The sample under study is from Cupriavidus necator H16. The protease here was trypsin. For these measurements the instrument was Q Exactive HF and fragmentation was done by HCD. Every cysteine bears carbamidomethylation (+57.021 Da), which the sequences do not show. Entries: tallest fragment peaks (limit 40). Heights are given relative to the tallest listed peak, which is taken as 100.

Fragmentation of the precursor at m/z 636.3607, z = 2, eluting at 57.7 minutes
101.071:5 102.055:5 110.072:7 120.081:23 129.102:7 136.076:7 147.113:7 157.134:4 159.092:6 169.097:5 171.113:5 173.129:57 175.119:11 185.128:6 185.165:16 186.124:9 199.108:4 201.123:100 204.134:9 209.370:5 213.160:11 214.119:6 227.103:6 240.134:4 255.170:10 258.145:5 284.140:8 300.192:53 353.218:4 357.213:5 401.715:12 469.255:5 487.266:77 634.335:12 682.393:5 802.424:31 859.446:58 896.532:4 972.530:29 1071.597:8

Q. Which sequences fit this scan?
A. SLVLGPAFPWGK
Confidence: 99%

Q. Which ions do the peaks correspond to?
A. 147.113 y1, 204.134 y2, 487.266 y4, 634.335 y5, 802.424 y7, 401.715 y7++, 859.446 y8, 972.530 y9, 1071.597 y10, 201.123 b2, 300.192 b3, 129.102 y1-H2O, 186.124 y2-H2O, 469.255 y4-H2O, 173.129 a2, 169.097 int PA, 171.113 int LG, 185.165 int LV-CO, 213.160 int LV, 284.140 int PW, 120.081 imm F, 159.092 imm W

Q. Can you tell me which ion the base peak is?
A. m/z 201.123 = b2; the first 2 residues (SL), charge 1+.